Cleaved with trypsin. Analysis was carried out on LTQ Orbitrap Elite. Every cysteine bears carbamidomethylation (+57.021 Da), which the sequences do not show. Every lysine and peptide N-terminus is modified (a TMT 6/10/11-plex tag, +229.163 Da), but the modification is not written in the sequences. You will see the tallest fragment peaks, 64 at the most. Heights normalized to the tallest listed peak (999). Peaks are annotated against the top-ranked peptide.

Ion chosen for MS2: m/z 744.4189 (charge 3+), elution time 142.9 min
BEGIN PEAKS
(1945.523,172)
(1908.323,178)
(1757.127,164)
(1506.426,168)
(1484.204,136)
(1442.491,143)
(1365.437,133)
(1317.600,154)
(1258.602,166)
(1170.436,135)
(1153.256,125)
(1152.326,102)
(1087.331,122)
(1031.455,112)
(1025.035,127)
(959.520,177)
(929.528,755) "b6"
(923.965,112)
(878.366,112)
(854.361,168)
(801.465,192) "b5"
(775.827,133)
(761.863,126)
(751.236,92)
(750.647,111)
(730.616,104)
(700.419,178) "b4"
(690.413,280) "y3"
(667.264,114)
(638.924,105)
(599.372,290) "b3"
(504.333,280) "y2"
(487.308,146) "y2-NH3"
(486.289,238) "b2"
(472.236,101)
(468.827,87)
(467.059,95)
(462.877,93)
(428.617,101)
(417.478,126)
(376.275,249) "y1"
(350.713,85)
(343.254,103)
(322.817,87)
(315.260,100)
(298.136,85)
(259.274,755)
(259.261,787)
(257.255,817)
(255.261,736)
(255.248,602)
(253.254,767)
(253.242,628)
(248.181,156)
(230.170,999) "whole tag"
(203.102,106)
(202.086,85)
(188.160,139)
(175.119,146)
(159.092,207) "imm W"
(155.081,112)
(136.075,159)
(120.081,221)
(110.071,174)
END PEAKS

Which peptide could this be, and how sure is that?
QQITTQLAAEDIWQK (almost certain)

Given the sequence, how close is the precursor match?
Referenced to the computed m/z of 744.4194, the error is -0.7 ppm.

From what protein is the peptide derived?
Nuclear pore complex protein Nup54 (MGAL_10B042612, A0A8B6C2Y8), residues 302 to 316.

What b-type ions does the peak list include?
b2, b3, b4, b5 and b6.

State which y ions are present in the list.
y1, y2 and y3.